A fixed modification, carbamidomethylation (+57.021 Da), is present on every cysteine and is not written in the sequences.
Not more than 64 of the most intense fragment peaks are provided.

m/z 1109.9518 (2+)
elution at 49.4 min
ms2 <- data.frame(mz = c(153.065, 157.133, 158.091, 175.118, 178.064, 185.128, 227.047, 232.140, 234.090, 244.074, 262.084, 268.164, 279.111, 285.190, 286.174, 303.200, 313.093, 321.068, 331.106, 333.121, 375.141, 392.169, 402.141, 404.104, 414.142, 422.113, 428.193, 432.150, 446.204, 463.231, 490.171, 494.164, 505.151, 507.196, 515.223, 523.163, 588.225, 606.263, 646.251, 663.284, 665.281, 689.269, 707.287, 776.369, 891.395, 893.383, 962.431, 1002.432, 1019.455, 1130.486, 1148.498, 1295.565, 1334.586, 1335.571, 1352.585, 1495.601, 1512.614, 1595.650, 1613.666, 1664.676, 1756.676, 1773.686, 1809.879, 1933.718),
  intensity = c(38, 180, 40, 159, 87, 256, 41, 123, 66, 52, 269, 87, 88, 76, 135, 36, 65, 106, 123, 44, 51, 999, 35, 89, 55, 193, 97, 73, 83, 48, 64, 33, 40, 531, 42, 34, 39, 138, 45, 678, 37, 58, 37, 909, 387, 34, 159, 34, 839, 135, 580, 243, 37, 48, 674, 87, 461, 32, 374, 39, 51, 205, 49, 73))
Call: ALTCCTCGFEGADLGVDCGR
Estimated probability: 99%
PTMs: only the fixed ones | Molecular formula: C87H139N27O33S4 | Theoretical neutral mass: 2217.8911 Da | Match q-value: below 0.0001 | From protein: Iron starvation induced protein (ISIP1, B7GA90) | Location: 241-260
Assigned peaks:
* 157.133 = a2
* 158.091 = y1-NH3
* 175.118 = y1
* 185.128 = b2
* 232.140 = y2
* 234.090 = internal-TC-CO
* 244.074 = internal-TC-H2O
* 262.084 = internal-TC
* 268.164 = b3-H2O
* 286.174 = b3
* 321.068 = internal-CC
* 375.141 = y3-NH3
* 392.169 = y3
* 404.104 = internal-TCC-H2O
* 422.113 = internal-TCC
* 428.193 = b4-H2O
* 432.150 = internal-GVDC
* 446.204 = b4
* 490.171 = y4-NH3
* 494.164 = internal-CGFE
* 507.196 = y4
* 523.163 = internal-TCCT
* 588.225 = b5-H2O
* 606.263 = y5
* 663.284 = y6
* 689.269 = b6-H2O
* 707.287 = b6
* 776.369 = y7
* 891.395 = y8
* 962.431 = y9
* 1002.432 = y10-NH3
* 1019.455 = y10
* 1130.486 = y11-H2O
* 1148.498 = y11
* 1295.565 = y12
* 1334.586 = y13-H2O
* 1352.585 = y13
* 1495.601 = y14-NH3
* 1512.614 = y14
* 1756.676 = y16-NH3
* 1773.686 = y16
* 1933.718 = y17

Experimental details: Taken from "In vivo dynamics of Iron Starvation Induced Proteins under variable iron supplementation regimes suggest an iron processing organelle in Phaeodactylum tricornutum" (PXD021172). Sample from Phaeodactylum tricornutum. The sample: material: cells. Cleaved with trypsin. The peptides were measured on Q Exactive Plus.